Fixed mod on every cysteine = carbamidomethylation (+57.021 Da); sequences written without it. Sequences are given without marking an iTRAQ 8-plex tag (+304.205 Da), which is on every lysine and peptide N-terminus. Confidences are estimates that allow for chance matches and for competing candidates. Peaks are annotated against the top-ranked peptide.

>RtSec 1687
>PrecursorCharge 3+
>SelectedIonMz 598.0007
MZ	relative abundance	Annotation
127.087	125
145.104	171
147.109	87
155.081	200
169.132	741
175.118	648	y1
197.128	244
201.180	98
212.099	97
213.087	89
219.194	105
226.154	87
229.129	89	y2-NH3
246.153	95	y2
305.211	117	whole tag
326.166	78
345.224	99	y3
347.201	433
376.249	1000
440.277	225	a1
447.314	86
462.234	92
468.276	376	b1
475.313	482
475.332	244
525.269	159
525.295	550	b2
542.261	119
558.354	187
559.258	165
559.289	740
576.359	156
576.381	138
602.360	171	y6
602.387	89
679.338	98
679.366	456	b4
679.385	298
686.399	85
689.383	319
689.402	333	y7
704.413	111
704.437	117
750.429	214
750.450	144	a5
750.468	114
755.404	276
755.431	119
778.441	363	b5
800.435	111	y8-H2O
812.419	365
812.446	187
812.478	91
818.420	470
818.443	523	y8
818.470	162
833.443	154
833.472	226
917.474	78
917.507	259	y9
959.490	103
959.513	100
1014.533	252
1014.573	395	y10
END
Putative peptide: YGPGVPVESGSIVAR [near certain]
Calculated monoisotopic mass: 1790.9834 Da | Precursor mass error: -1.7 ppm | Cleavages seen: 11 of 14 | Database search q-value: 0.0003 | Organism: Felis catus | Precursor neutral mass: 1790.980 Da

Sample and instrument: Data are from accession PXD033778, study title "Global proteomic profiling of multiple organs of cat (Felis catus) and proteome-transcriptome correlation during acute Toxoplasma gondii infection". Taxon: Felis catus. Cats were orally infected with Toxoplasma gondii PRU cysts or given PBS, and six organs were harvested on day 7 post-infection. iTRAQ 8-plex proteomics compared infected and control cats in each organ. Recorded for this sample: time: 7 days post-infection. Digested with trypsin. Spectrometer: TripleTOF 5600.